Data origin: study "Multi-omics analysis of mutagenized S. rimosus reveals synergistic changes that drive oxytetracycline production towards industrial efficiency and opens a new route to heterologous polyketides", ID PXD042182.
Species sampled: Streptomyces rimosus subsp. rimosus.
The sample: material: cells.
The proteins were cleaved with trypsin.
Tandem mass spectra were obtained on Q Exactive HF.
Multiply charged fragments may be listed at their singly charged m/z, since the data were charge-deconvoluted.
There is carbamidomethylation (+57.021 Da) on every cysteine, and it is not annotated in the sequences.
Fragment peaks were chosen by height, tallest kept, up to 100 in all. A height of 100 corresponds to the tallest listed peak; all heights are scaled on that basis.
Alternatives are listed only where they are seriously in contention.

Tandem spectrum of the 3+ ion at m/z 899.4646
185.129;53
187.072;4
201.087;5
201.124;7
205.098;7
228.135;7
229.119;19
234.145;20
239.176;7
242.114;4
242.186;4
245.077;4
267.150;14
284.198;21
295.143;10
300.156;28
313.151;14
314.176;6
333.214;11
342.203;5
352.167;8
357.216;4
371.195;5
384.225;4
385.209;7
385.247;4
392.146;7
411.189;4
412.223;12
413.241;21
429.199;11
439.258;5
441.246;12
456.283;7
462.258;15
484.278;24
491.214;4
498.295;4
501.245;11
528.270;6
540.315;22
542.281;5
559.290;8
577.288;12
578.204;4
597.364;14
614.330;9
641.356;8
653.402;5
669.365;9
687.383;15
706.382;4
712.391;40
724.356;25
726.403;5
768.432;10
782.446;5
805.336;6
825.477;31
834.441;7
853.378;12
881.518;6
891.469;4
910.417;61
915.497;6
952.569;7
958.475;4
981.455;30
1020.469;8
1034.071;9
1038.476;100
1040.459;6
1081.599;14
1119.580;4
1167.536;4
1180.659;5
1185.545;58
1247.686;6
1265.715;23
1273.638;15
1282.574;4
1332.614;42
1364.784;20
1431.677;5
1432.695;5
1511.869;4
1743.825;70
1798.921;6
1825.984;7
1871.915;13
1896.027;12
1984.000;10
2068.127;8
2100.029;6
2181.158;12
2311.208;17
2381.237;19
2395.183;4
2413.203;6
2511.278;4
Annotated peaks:
m/z 185.129: b2
m/z 187.072: int GE
m/z 201.087: int EA
m/z 201.124: int VE-CO
m/z 205.098: int FG
m/z 229.119: int VE
m/z 234.145: y2
m/z 242.114: int PGS
m/z 242.186: int LK
m/z 245.077: int DE
m/z 267.150: int FF-CO
m/z 284.198: b3
m/z 295.143: int FF
m/z 300.156: int VEA
m/z 313.151: int PGSA
m/z 333.214: y3
m/z 342.203: int LVE
m/z 352.167: int FFG
m/z 357.216: int DLK
m/z 385.247: a4
m/z 392.146: int EFD
m/z 412.223: int PGSAV
m/z 413.241: b4
m/z 429.199: int EALD
m/z 456.283: a5
m/z 462.258: y4
m/z 484.278: b5
m/z 491.214: int FDEV
m/z 559.290: int PGSAVF
m/z 577.288: y5
m/z 597.364: b6
m/z 712.391: b7
m/z 724.356: y6
m/z 825.477: b8
m/z 910.417: y8
m/z 981.455: y9
m/z 1020.469: y10-H2O
m/z 1038.476: y10
m/z 1167.536: y11-H2O
m/z 1185.545: y11
m/z 1265.715: b13
m/z 1332.614: y12
m/z 1364.784: b14
m/z 1431.677: y13
m/z 1743.825: y17
m/z 1825.984: b19-H2O
m/z 1871.915: y18
m/z 2100.029: y20
m/z 2395.183: y23-H2O
m/z 2413.203: y23
Suggested sequence: ALVEALDLKPGSAVFFGAGEFDEVSK
Assignment confidence: near certain
Elemental formula: C124H190N28O39
Theoretical neutral mass: 2695.3745 Da
Precursor error: -0.9 ppm
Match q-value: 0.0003
From protein: Aspartate--tRNA ligase (aspS, A0ABY3Z2Y7)
Location: 376-401
Taxon: Streptomyces rimosus
Neutral mass: 2695.372 Da
Residues whose order the peaks leave open: A1-L2, P10-A13, G19-E20, S25-K26